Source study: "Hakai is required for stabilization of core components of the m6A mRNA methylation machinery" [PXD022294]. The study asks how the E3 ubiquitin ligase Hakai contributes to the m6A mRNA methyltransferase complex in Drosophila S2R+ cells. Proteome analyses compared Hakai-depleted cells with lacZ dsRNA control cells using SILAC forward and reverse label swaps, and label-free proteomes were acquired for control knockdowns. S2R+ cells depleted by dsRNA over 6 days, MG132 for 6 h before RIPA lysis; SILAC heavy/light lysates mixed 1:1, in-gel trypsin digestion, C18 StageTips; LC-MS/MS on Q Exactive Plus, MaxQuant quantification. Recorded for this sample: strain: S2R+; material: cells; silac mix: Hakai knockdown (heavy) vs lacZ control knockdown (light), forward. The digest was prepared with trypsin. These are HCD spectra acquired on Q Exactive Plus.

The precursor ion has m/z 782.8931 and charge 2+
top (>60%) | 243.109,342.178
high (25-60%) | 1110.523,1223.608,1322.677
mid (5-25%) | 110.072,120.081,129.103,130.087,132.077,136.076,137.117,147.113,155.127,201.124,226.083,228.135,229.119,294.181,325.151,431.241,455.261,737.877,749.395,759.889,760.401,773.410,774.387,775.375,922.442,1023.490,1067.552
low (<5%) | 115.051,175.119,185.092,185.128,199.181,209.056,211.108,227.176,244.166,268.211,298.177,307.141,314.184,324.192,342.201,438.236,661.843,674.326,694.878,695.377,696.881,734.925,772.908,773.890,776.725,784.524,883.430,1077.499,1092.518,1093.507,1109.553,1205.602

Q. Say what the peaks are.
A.
ion	m/z
b2	243.109
b3	342.178
y9	1110.523
y10	1223.608
y11	1322.677
b2-NH3	226.083
y8	1023.490
y1-H2O	129.103
b3-NH3	325.151
y7	922.442
y6	775.375
b4	455.261
y1	147.113
y3	431.241
immonium H	110.072
int. QV	228.135
immonium F	120.081
int. IS	201.124
y2	294.181
precursor-H2O²⁺+i	774.387
y1-NH3	130.087
y5	674.326
y9-NH3	1093.507
precursor-H2O²⁺	773.890
y10-H2O	1205.602
y9-H2O	1092.518
a3	314.184
y11²⁺	661.843
b4-NH3	438.236

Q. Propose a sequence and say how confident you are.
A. NQVISTFTNEHFK
Est. probability: 99%

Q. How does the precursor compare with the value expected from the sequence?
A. The mass error is +2.2 ppm, as the calculated m/z is 782.8914.

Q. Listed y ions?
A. y1, y2, y3, y5, y6, y7, y8, y9, y10 and y11.